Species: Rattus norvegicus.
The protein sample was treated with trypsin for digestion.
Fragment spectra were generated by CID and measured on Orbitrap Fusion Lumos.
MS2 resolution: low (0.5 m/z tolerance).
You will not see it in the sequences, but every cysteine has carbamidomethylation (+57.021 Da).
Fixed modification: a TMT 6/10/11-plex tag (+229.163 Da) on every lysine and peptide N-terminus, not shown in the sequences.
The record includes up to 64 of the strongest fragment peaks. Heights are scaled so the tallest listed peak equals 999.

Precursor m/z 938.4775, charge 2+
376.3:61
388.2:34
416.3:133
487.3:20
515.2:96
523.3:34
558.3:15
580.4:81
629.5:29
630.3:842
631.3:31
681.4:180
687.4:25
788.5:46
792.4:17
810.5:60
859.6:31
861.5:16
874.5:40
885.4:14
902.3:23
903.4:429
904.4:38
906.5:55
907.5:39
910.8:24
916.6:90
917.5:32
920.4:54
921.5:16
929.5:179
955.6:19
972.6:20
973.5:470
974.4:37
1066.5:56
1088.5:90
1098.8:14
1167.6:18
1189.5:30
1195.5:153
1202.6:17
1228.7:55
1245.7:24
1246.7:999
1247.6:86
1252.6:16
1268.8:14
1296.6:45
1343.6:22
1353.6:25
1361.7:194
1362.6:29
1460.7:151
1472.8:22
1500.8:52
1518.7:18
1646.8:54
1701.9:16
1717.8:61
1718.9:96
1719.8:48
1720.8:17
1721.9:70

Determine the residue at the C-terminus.
That is lysine (K).

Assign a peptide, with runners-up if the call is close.
WVDGTDYETGFK (confident, 99%)

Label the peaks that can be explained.
376.3 → y1
523.3 → y2
580.4 → y3
681.4 → y4
810.5 → y5
973.5 → y6
1088.5 → y7
1189.5 → y8
1246.7 → y9
1361.7 → y10
1460.7 → y11
416.3 → b1
515.2 → b2
630.3 → b3
687.4 → b4
788.5 → b5
903.4 → b6
1066.5 → b7
1195.5 → b8
1296.6 → b9
1353.6 → b10
1500.8 → b11
792.4 → y5-H2O
1228.7 → y9-H2O
1343.6 → y10-H2O
885.4 → b6-H2O
388.2 → a1
487.3 → a2
1472.8 → a11
929.5 → p-H2O(2+)
631.3 → b3 isotope
904.4 → b6 isotope
974.4 → y6 isotope
1247.6 → y9 isotope
1362.6 → y10 isotope

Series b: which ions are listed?
b1, b2, b3, b4, b5, b6, b7, b8, b9, b10 and b11.

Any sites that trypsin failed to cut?
None were missed.